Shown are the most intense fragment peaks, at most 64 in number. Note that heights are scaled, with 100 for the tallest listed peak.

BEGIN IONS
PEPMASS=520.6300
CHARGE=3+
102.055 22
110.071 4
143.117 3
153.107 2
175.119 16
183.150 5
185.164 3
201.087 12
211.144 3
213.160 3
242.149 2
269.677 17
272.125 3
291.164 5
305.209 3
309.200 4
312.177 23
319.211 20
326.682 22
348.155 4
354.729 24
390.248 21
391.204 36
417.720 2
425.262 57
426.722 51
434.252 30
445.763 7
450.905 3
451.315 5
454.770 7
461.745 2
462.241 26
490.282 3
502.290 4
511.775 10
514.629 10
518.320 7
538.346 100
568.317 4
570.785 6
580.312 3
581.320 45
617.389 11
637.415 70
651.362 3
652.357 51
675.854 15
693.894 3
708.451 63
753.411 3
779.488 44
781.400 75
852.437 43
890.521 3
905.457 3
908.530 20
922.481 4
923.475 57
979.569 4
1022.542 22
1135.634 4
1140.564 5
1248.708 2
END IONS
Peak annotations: 175.119 is y1 +R, 312.177 is y2 +H, 425.262 is y3 +L, 538.346 is y4 +I, 269.677 is y4^2, 637.415 is y5 +V, 319.211 is y5^2, 708.451 is y6 +A, 354.729 is y6^2, 779.488 is y7 +A, 390.248 is y7^2, 908.530 is y8 +E, 454.770 is y8^2, 979.569 is y9 +A, 490.282 is y9^2, 434.252 is b1 +[iTRAQ8plex]-E, 581.320 is b2 +F, 652.357 is b3 +A, 781.400 is b4 +E, 852.437 is b5 +A, 923.475 is b6 +A, 1022.542 is b7 +V, 1135.634 is b8 +I, 1248.708 is b9 +L, 890.521 is y8-H2O, 445.763 is y8-H2O^2, 905.457 is b6-H2O, 753.411 is a4, 514.629 is precursor-H2O^3, 185.164 is int VI-CO, 201.087 is int AE, 213.160 is int VI, 242.149 is int AAV, 272.125 is int AEA, 348.155 is int FAE, 102.055 is E immonium, 110.071 is H immonium
Interpretation: [iTRAQ8plex]-EFAEAAVILHR (99%)
Molecular formula: C64[13C]7H114N19[15N]O19
Error: -5.9 ppm
Matched intensity: 78%
Bonds covered: 10 of 10
Order not shown by the fragments: none

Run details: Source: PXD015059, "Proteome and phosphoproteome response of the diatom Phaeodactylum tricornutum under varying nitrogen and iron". Species: Phaeodactylum tricornutum. Recorded for this sample: material: cells. The digesting enzyme was trypsin. Data were collected on LTQ Orbitrap Velos.